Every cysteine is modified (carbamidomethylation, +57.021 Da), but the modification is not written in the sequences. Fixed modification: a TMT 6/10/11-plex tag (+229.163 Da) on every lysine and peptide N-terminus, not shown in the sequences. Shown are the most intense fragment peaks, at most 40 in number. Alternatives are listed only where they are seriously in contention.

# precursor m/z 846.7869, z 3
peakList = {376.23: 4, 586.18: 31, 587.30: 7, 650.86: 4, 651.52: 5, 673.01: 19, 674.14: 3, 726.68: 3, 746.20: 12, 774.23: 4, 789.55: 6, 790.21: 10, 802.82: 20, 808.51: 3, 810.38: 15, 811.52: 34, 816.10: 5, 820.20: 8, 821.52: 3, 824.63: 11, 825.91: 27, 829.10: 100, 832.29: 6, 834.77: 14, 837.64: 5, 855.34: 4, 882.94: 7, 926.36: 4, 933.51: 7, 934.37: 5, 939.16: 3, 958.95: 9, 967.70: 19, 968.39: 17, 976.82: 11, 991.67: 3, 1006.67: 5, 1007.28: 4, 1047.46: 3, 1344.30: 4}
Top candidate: QMANLQNTDVFICTSPIK (prob. 90%)
Modified residues: only the fixed ones | Elemental formula: C105[13C]8H186N26[15N]2O33S2 | Matched intensity: 26% | Cleavages seen: 6 of 17 | Source protein: 5'(3')-deoxyribonucleotidase, mitochondrial (Nt5m, Q8VCE6) | Location: 109-126 | Neutral mass: 2537.339 Da | Residues the ladder does not order: Q1-V10, T14-S15, P16-I17
Ions assigned: 586.18 (y3) | 802.82 (b12^2+) | 673.01 (b10^2+) | 968.39 (b15-H2O^2+ or b15-NH3^2+) | 976.82 (b15^2+) | 882.94 (b13^2+) | 587.30 (y3 isotope) | 376.23 (y1) | 1047.46 (y7)

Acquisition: The sample comes from Mus musculus. Digestion was done with trypsin. The experiment used CID for fragmentation. Low-resolution MS/MS; allow 0.5 m/z on fragment masses.